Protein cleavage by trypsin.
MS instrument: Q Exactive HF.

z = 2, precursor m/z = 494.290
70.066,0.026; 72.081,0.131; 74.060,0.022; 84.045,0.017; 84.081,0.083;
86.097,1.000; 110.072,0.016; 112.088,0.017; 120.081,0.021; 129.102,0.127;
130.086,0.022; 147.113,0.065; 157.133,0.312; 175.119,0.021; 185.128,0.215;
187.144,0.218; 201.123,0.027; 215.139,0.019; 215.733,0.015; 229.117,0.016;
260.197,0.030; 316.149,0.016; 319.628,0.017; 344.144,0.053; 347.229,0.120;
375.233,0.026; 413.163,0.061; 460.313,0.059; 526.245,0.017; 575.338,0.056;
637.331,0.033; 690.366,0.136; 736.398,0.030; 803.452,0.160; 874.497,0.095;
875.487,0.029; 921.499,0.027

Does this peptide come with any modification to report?
No, nothing to report.

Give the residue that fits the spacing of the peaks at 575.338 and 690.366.
The gap amounts to 115.028; the matching residue is aspartate (D) at residue mass 115.027.

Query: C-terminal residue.
K, lysine.

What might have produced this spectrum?
* LALDDISLK: 99%

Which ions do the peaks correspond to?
{"86.097": "immonium L/I", "157.133": "a2", "185.128": "b2", "803.452": "y7", "690.366": "y6", "129.102": "y1-H2O", "347.229": "y3", "84.081": "immonium K-NH3", "147.113": "y1", "460.313": "y4", "575.338": "y5", "344.144": "internal LDD", "260.197": "y2", "201.123": "internal IS", "130.086": "y1-NH3", "229.117": "internal LD", "316.149": "internal DIS"}